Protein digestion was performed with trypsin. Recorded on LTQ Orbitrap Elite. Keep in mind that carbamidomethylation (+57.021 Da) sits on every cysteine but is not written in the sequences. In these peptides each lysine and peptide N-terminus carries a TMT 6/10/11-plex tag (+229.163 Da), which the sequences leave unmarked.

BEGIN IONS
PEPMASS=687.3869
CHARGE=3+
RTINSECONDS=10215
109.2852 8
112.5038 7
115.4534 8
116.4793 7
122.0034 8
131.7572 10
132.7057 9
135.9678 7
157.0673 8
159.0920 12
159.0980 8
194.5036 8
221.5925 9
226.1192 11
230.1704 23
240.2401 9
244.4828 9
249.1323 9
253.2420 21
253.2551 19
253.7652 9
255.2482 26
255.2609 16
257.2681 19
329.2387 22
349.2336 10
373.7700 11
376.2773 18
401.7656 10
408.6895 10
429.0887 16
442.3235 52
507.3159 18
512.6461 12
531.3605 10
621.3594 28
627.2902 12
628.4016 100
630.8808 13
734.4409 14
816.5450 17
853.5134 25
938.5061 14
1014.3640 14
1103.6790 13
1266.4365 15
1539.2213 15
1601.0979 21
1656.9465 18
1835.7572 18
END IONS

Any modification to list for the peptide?
None.

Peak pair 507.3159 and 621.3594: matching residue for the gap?
Measured gap 114.0435 versus residue mass 114.0429: a match to asparagine (N).

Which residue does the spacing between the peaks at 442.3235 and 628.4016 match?
Peak-to-peak difference 186.0781; matches tryptophan (W), residue mass 186.0793.

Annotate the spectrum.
[(376.2773, "y1"), (507.3159, "y2"), (621.3594, "y3"), (734.4409, "y4"), (329.2387, "b1"), (442.3235, "b2"), (628.4016, "b3"), (853.5134, "b5"), (159.0920, "imm W"), (230.1704, "whole tag")]

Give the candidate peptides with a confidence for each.
VLWPQLCEAINMK
How sure: almost certain
Competing matches: none

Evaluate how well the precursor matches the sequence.
By calculation the m/z is 687.3861, which means an error of +1.2 ppm.

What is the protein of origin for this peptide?
Signal transducer and activator of transcription (A0A3Q2EKZ4), residues 503 to 515; it is shared, with other genes numbering 1.

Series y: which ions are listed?
y1, y2, y3 and y4.